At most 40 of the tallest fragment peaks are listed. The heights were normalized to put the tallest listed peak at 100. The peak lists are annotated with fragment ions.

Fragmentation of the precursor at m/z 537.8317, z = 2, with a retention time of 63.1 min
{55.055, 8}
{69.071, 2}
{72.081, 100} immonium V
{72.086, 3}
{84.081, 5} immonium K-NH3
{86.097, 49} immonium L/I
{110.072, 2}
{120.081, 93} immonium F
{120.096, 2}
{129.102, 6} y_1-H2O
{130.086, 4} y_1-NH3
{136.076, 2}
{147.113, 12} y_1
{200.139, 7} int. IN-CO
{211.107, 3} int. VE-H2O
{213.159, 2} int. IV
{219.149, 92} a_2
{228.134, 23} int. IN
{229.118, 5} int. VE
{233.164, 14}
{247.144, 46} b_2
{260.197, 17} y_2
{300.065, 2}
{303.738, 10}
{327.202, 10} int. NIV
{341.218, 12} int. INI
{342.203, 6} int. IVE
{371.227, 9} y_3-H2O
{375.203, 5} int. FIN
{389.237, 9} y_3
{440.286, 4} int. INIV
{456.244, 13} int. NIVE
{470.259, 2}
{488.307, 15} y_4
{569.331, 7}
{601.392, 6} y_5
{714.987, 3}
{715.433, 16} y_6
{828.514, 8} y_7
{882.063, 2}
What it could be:
* VFINIVEIK 99%
Molecular formula: C52H87N11O13
Calculated monoisotopic mass: 1073.6485 Da
Mass error: +0.3 ppm
Matched intensity: 91%
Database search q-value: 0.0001
Protein: Small ribosomal subunit protein uS3 (rpsC, A0A3F3H220)
Residues: 107-115
Taxon: Fructobacillus tropaeoli
Precursor neutral mass: 1073.649 Da
Stretches of unproven order: V1-F2

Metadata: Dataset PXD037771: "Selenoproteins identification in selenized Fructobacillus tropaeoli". Organism of origin: Fructobacillus tropaeoli. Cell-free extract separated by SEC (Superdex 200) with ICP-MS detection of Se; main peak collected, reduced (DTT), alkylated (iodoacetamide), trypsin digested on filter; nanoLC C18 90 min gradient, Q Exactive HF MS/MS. Recorded for this sample: strain: CRL 2034; material: cell-free extract; medium: MRSf; time: 24 h growth; extract: size-exclusion chromatography selenium peak fraction, trypsin digest. Protease for the digest: trypsin. The measurements used Q Exactive HF as the mass spectrometer and HCD for fragmentation.